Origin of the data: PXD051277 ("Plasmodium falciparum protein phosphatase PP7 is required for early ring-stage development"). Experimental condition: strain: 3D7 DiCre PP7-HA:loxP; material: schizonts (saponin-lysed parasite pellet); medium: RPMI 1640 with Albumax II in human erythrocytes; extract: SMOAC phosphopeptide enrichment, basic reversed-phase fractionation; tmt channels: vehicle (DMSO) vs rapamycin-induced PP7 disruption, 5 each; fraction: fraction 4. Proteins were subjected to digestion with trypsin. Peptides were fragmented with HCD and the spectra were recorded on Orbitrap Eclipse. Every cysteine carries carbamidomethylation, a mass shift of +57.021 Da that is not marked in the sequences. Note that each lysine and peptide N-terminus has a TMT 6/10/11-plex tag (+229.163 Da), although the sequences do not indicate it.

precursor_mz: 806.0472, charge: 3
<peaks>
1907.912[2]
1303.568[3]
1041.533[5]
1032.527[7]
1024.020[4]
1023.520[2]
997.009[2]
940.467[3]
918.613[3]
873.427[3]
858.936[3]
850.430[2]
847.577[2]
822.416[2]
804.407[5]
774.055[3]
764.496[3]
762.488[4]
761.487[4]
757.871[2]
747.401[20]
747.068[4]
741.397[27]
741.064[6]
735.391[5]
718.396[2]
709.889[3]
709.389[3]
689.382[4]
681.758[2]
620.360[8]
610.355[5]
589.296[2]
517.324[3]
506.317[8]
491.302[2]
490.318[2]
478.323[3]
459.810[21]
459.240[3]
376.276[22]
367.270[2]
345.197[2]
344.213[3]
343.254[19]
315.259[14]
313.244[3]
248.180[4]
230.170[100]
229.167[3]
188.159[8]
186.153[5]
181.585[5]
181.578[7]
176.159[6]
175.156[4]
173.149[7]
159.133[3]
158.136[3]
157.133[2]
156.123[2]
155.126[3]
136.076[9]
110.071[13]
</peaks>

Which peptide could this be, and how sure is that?
LYNS[+79.9663]DS[+79.9663]QGEDANKK
How sure: 90%

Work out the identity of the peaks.
ion	m/z
imm. Y	136.076
whole tag	230.170
a1	315.259
b1	343.254
y2++	367.270
y1	376.276
y4++	459.810
a2	478.323
b2	506.317
y5++	517.324
y7++	610.355
b3	620.360
b4-H3PO4	689.382
b5-H3PO4	804.407
y3	847.577
y4	918.613

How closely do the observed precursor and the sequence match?
-5.4 ppm, based on a calculated m/z of 806.0516.